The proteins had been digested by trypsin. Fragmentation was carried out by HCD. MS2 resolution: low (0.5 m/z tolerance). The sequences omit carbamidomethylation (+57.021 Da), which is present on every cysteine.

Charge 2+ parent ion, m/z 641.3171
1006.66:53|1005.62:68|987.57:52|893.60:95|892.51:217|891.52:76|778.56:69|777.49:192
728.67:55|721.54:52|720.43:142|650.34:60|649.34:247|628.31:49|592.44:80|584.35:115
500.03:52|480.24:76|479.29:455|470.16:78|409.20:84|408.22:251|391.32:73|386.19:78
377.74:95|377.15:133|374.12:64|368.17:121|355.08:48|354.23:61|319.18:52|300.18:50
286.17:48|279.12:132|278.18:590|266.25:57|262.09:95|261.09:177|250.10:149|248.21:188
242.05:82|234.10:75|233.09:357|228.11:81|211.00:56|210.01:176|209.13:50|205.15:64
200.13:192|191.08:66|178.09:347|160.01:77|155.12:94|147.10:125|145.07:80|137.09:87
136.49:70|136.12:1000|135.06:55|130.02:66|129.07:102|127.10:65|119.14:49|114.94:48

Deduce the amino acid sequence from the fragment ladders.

Precursor at m/z 641.3171 and 2+, hence neutral mass 1280.620 Da.

y-ion series, C-terminus onward, starting at 19.018 (water plus a proton):
y1 147.10: +128.08 = K/Q
y2 248.21: +101.11 = T
y3 408.22: +160.01 = C(+57.02)
y4 479.29: +71.07 = A
y5 592.44: +113.15 = L/I
y6 649.34: +56.90 = G
y7 720.43: +71.09 = A
y8 777.49: +57.06 = G
y9 891.52: +114.03 = N
Subtracting the last y ion from MH+: 390.11 = a stretch that the mass alone does not identify

The b series goes from the N-terminus, and its starting value is a proton (1.007):
b2 278.18: +277.17 = a gap, perhaps N + Y
b3 391.32: +113.14 = L/I

Putting the steps together: [277.17 Da]LNGAGLACT(K/Q). This is not a full sequence. Read L as L or I.

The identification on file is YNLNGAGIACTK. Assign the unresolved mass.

277.17 = YN (calculated 277.106)
Its calculated mass is 1280.618 Da, and the precursor gives 1280.620.

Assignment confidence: 0.99
Fragment assignments:
* 129.07 = y1-H2O
* 147.10 = y1
* 248.21 = y2
* 250.10 = a2
* 261.09 = b2-NH3
* 278.18 = b2
* 374.12 = b3-NH3
* 391.32 = b3
* 408.22 = y3
* 409.20 = y3 isotope
* 479.29 = y4
* 480.24 = y4 isotope
* 592.44 = y5
* 649.34 = y6
* 650.34 = y6 isotope
* 720.43 = y7
* 721.54 = y7 isotope
* 777.49 = y8
* 778.56 = y8 isotope
* 891.52 = y9
* 987.57 = y10-NH3